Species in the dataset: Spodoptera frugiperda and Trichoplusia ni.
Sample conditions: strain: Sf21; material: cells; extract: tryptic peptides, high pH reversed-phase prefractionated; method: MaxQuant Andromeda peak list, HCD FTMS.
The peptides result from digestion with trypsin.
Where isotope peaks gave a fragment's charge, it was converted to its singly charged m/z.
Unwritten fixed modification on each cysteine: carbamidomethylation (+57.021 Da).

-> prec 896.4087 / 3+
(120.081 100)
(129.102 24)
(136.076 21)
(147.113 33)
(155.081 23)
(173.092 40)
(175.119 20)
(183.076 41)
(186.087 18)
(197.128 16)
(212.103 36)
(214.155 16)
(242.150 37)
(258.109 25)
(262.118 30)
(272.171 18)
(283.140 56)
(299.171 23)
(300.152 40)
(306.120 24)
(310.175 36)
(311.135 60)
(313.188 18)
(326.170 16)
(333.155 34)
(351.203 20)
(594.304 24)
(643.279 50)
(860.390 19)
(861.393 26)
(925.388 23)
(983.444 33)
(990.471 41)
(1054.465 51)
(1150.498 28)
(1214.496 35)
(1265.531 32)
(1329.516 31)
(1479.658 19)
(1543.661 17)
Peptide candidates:
#1 EAGAFNAIQIETIDCPSM[Oxidation]EHFYK	0.90
PTMs: oxidation on M18; Calculated monoisotopic mass: 2686.2043 Da; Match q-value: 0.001; Neutral mass: 2686.204 Da; Stretches of unproven order: E1-G3, A4-E11, T12-I13, P16-E19, H20-F21
Peak assignments: 120.08 -> immonium F | 311.14 -> b4-H2O+ | 1054.47 -> y8+ | 643.28 -> b7-H2O+ | 990.47 -> y8-CH4SO+ | 183.08 -> b2-H2O+ | 173.09 -> a2+ | 242.15 -> int. IQ | 310.18 -> y2+ | 1214.50 -> y9+ | 333.16 -> int. AFN | 147.11 -> y1+ | 1265.53 -> y10-CH4SO+ | 1329.52 -> y10+ | 262.12 -> int. FN | 1150.50 -> y9-CH4SO+ | 258.11 -> b3+ | 129.10 -> y1-H2O+ | 594.30 -> y4+ | 299.17 -> int. NAI | 136.08 -> immonium Y | 1479.66 -> y12-CH4SO+ | 313.19 -> int. AIQ | 186.09 -> int. NA | 1543.66 -> y12+ | 214.16 -> int. IQ-CO